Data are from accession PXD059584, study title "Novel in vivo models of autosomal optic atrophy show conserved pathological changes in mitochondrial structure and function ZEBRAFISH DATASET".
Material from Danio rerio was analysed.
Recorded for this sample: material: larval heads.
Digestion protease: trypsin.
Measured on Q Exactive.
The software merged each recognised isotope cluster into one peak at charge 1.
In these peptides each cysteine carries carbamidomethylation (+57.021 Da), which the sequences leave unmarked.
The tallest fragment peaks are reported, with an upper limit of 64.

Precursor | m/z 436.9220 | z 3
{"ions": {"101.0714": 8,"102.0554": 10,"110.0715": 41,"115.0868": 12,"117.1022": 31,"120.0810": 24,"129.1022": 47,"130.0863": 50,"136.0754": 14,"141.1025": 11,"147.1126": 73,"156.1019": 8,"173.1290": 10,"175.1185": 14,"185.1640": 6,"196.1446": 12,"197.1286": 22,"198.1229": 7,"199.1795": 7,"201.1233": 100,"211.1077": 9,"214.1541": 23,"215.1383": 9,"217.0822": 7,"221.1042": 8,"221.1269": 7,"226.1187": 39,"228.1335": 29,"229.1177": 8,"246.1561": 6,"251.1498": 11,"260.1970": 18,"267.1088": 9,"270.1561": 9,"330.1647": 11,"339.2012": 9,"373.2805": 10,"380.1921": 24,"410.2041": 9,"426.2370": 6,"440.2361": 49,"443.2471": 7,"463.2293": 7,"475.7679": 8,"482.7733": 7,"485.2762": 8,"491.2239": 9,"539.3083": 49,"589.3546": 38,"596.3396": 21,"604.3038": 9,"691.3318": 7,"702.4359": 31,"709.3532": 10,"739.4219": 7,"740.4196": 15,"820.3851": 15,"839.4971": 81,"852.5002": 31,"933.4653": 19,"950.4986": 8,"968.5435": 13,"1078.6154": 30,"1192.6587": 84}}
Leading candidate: VQIEHISELIK (prob. 0.99)
PTMs: none; Precursor mass error: -0.6 ppm; Bonds covered: 8 of 10; Protein's organism: Danio rerio
Peak assignments:
147.1126: y1+ +K
260.1970: y2+ +I
373.2805: y3+ +L
589.3546: y5+ +SE
702.4359: y6+ +I
839.4971: y7+ +H
968.5435: y8+ +E
228.1335: b2+ +VQ
129.1022: y1-H2O+
130.0863: y1-NH3+
475.7679: y8-H2O++
1192.6587: y10-NH3+
596.3396: y10-H2O++
211.1077: b2-NH3+
330.1647: int(ISE)
380.1921: int(IEH)
443.2471: int(ISEL)
101.0714: Imm-Q
102.0554: Imm-E
110.0715: Imm-H